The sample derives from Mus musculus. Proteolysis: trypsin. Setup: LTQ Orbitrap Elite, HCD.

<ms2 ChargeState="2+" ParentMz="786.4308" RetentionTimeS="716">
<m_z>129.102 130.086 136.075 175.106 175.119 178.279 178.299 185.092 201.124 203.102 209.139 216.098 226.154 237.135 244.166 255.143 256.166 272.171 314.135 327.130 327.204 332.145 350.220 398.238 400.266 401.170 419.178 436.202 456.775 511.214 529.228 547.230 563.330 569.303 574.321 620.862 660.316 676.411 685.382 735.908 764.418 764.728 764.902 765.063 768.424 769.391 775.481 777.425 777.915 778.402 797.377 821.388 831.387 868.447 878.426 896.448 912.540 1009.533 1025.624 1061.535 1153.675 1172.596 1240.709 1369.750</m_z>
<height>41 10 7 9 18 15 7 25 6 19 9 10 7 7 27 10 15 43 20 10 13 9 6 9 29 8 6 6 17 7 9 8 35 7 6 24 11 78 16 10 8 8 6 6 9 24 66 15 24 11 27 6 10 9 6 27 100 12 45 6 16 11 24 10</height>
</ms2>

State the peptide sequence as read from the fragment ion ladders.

For precursor m/z 786.4308 and charge 2+: neutral mass 1570.847 Da.

For the y series, read from the C-terminus and start from water plus a proton (19.018):
y1 175.119: +156.101 = R
y2 272.171: +97.052 = P
y3 400.266: +128.095 = K
y4 563.330: +163.064 = Y
y5 676.411: +113.081 = L/I
y6 775.481: +99.070 = V
y7 912.540: +137.059 = H
y8 1025.624: +113.084 = L/I
y9 1153.675: +128.051 = Q
y10 1240.709: +87.034 = S
y11 1369.750: +129.041 = E
Mass difference, last y ion to MH+: 202.10 = possibly T + T

b-ion ladder, read starting at the N-terminus, from a single proton (1.007):
b2 203.102: +202.095 = a gap that may be A + M, or T + T (this step gives no order)
b3 332.145: +129.043 = E
b4 419.178: +87.033 = S
b5 547.230: +128.052 = Q
b6 660.316: +113.086 = L/I
b7 797.377: +137.061 = H
b8 896.448: +99.071 = V
b9 1009.533: +113.085 = L/I
b10 1172.596: +163.063 = Y
Last b -> MH+ - H2O (whole peptide): 381.25 = a stretch of undetermined residues

Sequence with mass gaps: {202.095}ESQLHVLYKPR. L = Leu or Ile.

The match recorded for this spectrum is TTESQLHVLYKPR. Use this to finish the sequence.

202.095: TT, 202.095 by calculation
The whole peptide comes to 1570.847 Da, against 1570.847 measured.

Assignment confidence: 0.99
Fragment matches: imm Y at 136.075, a2 at 175.106, y1 at 175.119, b2-H2O at 185.092, b2 at 203.102, int(HV-CO) at 209.139, int(SQ) at 216.098, int(KP) at 226.154, int(HV) at 237.135, y2-NH3 at 255.143, y2 at 272.171, b3-H2O at 314.135, b3 at 332.145, int(LHV) at 350.220, y3 at 400.266, b4-H2O at 401.170, b4 at 419.178, y7^2 at 456.775, b5-H2O at 529.228, b5 at 547.230, y4 at 563.330, y10^2 at 620.862, b6 at 660.316, y5 at 676.411, y11^2 at 685.382, y12^2 at 735.908, y6 at 775.481, prec-H2O^2 at 777.425, prec-NH3^2 at 777.915, b7 at 797.377, a8 at 868.447, b8-H2O at 878.426, b8 at 896.448, y7 at 912.540, b9 at 1009.533, y8 at 1025.624, y9 at 1153.675, b10 at 1172.596, y10 at 1240.709, y11 at 1369.750